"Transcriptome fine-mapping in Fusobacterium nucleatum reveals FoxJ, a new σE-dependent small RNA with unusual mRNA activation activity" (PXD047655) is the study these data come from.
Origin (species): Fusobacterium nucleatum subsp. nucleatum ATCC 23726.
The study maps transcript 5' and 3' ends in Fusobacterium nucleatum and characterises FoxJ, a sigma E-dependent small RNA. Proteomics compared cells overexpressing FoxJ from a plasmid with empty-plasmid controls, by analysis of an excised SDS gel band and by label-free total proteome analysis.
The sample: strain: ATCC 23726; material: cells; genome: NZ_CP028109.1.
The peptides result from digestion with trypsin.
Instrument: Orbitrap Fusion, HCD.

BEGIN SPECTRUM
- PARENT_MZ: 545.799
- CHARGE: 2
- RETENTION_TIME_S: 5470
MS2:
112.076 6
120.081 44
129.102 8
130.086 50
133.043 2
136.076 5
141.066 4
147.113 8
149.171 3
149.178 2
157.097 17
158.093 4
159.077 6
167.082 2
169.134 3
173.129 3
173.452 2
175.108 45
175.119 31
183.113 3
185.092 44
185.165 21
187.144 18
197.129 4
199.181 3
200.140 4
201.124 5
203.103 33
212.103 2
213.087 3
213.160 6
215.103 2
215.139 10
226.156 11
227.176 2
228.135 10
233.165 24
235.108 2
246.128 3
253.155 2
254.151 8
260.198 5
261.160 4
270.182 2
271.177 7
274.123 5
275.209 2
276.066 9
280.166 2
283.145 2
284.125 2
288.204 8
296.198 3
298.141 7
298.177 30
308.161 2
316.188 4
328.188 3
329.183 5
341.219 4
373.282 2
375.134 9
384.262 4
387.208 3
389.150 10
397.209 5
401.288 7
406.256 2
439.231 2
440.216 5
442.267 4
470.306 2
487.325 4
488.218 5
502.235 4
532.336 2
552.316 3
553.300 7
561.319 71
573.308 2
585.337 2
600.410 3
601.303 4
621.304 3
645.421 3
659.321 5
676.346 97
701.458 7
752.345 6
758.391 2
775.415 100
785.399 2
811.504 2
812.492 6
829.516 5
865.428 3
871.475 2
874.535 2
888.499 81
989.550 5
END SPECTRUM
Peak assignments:
- y1 +R, 175.119
- y2 +L, 288.204
- y3 +L, 401.288
- y4 +C(cam), 561.319
- y5 +D, 676.346
- y6 +V, 775.415
- y7 +L, 888.499
- y8 +T, 989.550
- b2 +TT, 203.103
- b3 +L, 316.188
- y1-NH3, 158.093
- y2-NH3, 271.177
- y3-NH3, 384.262
- y5-NH3, 659.321
- y6-NH3, 758.391
- y7-NH3, 871.475
- b2-H2O, 185.092
- b3-H2O, 298.177
- a2, 175.108
- LV-CO internal, 185.165
- TL-CO internal, 187.144
- TL-H2O internal, 197.129
- LL-CO internal, 199.181
- LV internal, 213.160
- VD internal, 215.103
- TL internal, 215.139
- LL internal, 227.176
- C(cam)L-CO internal, 246.128
- C(cam)L internal, 274.123
- DC(cam) internal, 276.066
- LVD internal, 328.188
- VDC(cam) internal, 375.134
- C(cam)LL internal, 387.208
- DC(cam)L internal, 389.150
- LVDC(cam) internal, 488.218
- DC(cam)LL internal, 502.235
- imm(C(cam)), 133.043
Sequence: TTLVDC(cam)LLR (confident, 99%)
Modifications: carbamidomethylation on C6; Chemical formula: C46H83N13O15S; Calculated monoisotopic mass: 1089.5852 Da; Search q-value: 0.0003; Protein: Large ribosomal subunit assembly factor BipA (typA, D5RAP1); Species: Fusobacterium nucleatum; Precursor neutral mass: 1089.583 Da; Order taken from the database: none